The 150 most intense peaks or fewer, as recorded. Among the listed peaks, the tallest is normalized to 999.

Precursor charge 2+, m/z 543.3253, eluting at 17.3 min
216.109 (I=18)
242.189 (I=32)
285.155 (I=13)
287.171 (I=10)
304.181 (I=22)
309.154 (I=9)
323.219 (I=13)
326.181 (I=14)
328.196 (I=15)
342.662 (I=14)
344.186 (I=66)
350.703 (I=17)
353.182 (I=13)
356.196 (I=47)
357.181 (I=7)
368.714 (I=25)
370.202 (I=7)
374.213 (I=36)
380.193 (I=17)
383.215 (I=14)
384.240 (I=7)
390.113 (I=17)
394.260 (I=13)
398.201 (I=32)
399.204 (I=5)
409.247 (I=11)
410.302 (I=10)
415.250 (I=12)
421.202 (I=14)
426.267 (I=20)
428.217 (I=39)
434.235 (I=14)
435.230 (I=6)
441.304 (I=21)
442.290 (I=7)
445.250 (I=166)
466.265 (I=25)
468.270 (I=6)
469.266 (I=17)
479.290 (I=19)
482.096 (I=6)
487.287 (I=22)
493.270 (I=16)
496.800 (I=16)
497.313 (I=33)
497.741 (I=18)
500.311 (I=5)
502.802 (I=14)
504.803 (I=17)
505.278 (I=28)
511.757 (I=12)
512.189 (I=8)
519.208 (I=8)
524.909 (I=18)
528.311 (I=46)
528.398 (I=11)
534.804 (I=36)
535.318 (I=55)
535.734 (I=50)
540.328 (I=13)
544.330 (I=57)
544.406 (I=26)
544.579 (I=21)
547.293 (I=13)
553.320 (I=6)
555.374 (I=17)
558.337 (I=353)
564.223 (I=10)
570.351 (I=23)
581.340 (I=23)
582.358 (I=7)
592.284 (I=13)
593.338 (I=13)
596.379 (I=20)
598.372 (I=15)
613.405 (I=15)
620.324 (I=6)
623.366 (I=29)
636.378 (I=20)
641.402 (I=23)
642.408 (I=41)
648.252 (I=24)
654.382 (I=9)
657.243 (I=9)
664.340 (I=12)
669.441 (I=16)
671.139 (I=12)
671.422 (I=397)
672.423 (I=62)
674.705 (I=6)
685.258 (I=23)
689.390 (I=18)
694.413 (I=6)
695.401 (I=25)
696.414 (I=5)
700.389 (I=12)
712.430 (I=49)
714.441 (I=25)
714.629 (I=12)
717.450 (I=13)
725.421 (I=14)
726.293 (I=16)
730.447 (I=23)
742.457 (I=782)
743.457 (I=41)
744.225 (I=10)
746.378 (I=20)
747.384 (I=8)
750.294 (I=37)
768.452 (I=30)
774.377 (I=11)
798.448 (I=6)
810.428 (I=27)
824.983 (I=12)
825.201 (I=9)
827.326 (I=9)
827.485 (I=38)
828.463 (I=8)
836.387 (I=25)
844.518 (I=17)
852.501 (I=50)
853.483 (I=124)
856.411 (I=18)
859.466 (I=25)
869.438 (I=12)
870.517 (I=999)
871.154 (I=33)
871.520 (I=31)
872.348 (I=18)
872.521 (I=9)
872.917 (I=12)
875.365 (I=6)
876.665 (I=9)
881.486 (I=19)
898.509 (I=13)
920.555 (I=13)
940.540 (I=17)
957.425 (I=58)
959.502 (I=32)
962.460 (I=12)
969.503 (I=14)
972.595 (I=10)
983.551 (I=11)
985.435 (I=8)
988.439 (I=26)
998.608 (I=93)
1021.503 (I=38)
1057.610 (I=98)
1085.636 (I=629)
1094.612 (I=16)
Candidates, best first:
* SKQAILAAQR (prob. 99%)
Modifications: none
Elemental formula: C46H84N16O14
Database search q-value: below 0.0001
From protein: Endothelial differentiation-related factor 1 (EDF1, O60869)
Peak annotations: 326.181 is b_3-H2O, 328.196 is KQA internal, 344.186 is b_3, 357.181 is y_3-NH3, 374.213 is y_3, 398.201 is b_4-NH3, 399.204 is b_4-NH3+i, 426.267 is QAIL internal, 428.217 is y_4-NH3, 445.250 is y_4, 528.311 is b_5, 534.804 is parent-NH3^2, 558.337 is y_5, 613.405 is a_6, 641.402 is b_6, 654.382 is y_6-NH3, 671.422 is y_6, 672.423 is y_6+i, 694.413 is b_7-H2O, 695.401 is b_7-NH3, 712.430 is b_7, 725.421 is y_7-NH3, 742.457 is y_7, 743.457 is y_7+i, 853.483 is y_8-NH3, 870.517 is y_8, 871.520 is y_8+i, 872.521 is y_8+2i, 998.608 is y_9, 1085.636 is parent

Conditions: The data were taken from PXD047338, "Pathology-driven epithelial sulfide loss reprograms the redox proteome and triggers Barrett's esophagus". The biological material was derived from Homo sapiens. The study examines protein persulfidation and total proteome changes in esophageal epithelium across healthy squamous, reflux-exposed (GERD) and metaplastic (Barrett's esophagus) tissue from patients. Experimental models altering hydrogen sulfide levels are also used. Recorded for this sample: material: esophageal biopsy. Enzymatic digestion was performed using trypsin. Spectrometer: timsTOF Pro 2.